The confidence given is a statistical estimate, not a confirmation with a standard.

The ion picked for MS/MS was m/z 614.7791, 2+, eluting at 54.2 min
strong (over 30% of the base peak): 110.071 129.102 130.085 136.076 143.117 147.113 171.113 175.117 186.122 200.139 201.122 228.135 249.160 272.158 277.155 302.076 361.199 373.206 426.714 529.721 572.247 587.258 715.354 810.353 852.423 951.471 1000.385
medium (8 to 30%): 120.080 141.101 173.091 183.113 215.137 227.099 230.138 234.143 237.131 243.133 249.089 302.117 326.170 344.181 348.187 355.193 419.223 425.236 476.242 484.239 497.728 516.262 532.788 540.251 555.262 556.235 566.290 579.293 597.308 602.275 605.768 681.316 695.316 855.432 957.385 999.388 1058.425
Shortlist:
1) VATM(+15.99)EDFANSK, probability 99%
Monoisotopic mass: 1227.5442 Da
Explained intensity: 31%
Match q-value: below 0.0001
Taxon: Liquorilactobacillus hordei
Neutral mass: 1227.544 Da
Peak annotations: 120.080 -> F immonium; 129.102 -> y1-H2O; 130.085 -> y1-NH3; 143.117 -> a2; 147.113 -> y1; 171.113 -> b2; 234.143 -> y2; 272.158 -> b3; 348.187 -> y3; 355.193 -> b4-CH4SO; 419.223 -> y4; 484.239 -> b5-CH4SO; 497.728 -> y9-CH4SO 2+; 529.721 -> y9 2+; 556.235 -> y10-H2O 2+; 566.290 -> y5; 605.768 -> prec-H2O 2+; 681.316 -> y6; 810.353 -> y7; 957.385 -> y8; 1058.425 -> y9

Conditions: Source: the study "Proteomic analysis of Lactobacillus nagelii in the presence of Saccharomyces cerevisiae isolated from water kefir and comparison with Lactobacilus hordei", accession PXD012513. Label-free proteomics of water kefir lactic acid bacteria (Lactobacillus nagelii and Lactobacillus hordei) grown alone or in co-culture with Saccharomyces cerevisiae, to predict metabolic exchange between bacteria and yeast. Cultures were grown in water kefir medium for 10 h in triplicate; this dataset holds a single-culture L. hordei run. The sample: organism: Liquorilactobacillus hordei; strain: TMW 1.1822; material: whole culture cells; treatment: none (single culture); time: 10 hour; medium: water kefir medium. Peptides were generated by digestion with trypsin. Acquired on Q Exactive HF with HCD.